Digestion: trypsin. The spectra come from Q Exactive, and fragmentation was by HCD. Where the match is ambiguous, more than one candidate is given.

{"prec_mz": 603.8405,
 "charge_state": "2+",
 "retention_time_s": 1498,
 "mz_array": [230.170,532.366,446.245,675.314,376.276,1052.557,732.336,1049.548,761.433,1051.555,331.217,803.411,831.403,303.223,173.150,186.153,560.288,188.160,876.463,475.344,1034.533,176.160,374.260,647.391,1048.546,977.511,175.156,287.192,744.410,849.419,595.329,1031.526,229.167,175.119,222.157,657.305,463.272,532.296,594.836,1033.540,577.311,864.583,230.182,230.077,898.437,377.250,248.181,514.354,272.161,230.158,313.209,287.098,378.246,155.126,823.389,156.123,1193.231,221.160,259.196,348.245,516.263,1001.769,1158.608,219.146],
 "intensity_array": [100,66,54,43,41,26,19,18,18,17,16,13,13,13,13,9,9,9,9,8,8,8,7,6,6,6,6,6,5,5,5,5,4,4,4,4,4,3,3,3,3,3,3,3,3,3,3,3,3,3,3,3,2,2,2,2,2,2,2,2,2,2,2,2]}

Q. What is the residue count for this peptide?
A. It contains 7 residues.

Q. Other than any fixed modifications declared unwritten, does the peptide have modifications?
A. Yes, the following: a TMT 6/10/11-plex tag on the N-terminus, deamidation on N4 and a TMT 6/10/11-plex tag on K7.

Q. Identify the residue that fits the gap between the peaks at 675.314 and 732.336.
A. Gap of 57.022 observed, consistent with residue mass 57.021 for glycine (G).

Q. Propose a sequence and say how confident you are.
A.
* (+229.16)-TDNN(+0.98)GVK(+229.16): 99%

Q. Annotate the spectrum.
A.
internal DN 230.077
whole tag 230.170
internal NN(+0.98)G 287.098
a1+ 303.223
b1+ 331.217
y1+ 376.276
b2+ 446.245
y2+ 475.344
y3-H2O+ 514.354
a3+ 532.296
y3+ 532.366
b3+ 560.288
precursor-H2O++ 594.836
precursor-NH3++ 595.329
y4+ 647.391
b4-H2O+ 657.305
b4+ 675.314
b5+ 732.336
y5-NH3+ 744.410
y5+ 761.433
a6+ 803.411
b6+ 831.403
y6+ 876.463

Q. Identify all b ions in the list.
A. b1, b2, b3, b4, b5 and b6.

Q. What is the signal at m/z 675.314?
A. m/z 675.314 is identified as b4+, representing the first 4 residues (TDNN), charge 1+.

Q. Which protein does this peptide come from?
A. Outer envelope pore protein 16-2, chloroplastic (KIW84_014402, A0A9D5GZ63, Pisum sativum), residues 90 to 96; the same sequence is also encoded elsewhere (other genes: 1).

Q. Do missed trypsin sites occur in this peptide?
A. The peptide contains none.